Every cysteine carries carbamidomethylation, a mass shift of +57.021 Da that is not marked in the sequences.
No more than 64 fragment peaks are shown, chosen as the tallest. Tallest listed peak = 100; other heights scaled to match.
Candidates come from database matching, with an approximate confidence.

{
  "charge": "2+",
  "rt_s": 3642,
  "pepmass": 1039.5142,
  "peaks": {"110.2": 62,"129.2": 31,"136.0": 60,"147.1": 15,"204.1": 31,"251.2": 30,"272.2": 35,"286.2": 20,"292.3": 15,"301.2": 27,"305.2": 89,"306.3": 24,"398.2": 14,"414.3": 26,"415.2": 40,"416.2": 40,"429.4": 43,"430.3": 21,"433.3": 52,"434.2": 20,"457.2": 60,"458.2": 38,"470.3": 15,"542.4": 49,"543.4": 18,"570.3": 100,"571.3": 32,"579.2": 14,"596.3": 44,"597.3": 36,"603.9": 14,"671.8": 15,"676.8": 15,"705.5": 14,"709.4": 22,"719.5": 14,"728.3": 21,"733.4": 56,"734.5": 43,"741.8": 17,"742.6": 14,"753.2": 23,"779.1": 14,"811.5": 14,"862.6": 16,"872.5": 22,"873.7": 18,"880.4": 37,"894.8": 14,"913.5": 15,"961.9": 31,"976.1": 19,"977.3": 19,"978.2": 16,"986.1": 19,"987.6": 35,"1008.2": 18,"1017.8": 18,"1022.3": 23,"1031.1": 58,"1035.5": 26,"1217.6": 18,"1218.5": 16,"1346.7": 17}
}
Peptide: GVYHLYKDETYLYQTGK
Match probability: 0.99
PTMs: none
Molecular formula: C97H140N22O29
Precursor error: -0.9 ppm
Bonds covered: 12 of 16
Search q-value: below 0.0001
Neutral mass: 2077.014 Da
Residues whose order the peaks leave open: G1-V2, Y3-H4, D8-T10
Interpreted peaks: 570.3 is b5, 305.2 is y3, 110.2 is Imm-H, 136.0 is Imm-Y, 457.2 is b4, 733.4 is b6, 433.3 is y4, 596.3 is y5, 415.2 is y4-18, 416.2 is y4-17, 571.3 is b5 13C, 129.2 is a2 or y1-18, 961.9 is y15^2+, 204.1 is y2, 709.4 is y6, 872.5 is y7, 434.2 is y4 13C, 1217.6 is y10, 1218.5 is y10 13C, 292.3 is a3, 147.1 is y1, 705.5 is a6, 811.5 is y13^2+, 603.9 is b10^2+

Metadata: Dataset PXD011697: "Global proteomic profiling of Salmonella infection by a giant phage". Sample conditions: organism: Salmonella enterica serovar Typhimurium; material: cells; medium: M9CA medium with glucose. Digestion: trypsin. The mass spectrometer used for acquisition was Orbitrap Fusion Lumos. Fragment masses are of low resolution, good to about 0.5 m/z.